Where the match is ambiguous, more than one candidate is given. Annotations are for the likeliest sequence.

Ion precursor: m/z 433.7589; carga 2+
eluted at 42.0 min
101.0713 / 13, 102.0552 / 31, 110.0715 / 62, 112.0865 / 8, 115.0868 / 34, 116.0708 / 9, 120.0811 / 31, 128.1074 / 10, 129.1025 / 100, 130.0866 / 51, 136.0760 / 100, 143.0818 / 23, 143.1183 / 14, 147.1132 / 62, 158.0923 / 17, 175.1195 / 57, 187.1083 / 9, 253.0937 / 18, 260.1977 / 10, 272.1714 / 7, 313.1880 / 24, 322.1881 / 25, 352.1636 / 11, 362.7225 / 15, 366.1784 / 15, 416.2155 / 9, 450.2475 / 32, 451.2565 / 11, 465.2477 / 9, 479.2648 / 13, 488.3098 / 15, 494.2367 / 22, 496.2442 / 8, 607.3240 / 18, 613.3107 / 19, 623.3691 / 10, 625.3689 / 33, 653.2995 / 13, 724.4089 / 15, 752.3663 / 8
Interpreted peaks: {"y1-H2O+": 129.1025, "y1+": 147.1132, "imm(H)": 110.0715, "y1-NH3+": 130.0866, "a2+": 115.0868, "y5+": 625.3689, "y5++": 313.1880, "b2+": 143.0818, "b5+": 494.2367, "b6+": 607.3240, "internal HDL": 366.1784, "y4+": 488.3098, "y6++": 362.7225, "internal HDLL": 479.2648, "internal VHD": 352.1636, "y2+": 260.1977, "internal VHDL": 465.2477}
Possible sequences:
- AAVHDLLK (99%)
Formula: C39H67N11O11
Error: +1.3 ppm
Backbone bonds with an ion: 6 of 7
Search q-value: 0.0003
Precursor neutral mass: 865.503 Da
Residues whose order the peaks leave open: none

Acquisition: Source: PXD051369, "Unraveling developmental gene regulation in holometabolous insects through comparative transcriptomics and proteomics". Organism of origin: Bombyx mori. The sample: material: whole animal; time: pupa, day 3 post-pupation; stage: pupa. Proteins were digested with trypsin. Note that the data were acquired on Orbitrap Exploris 480 with HCD fragmentation.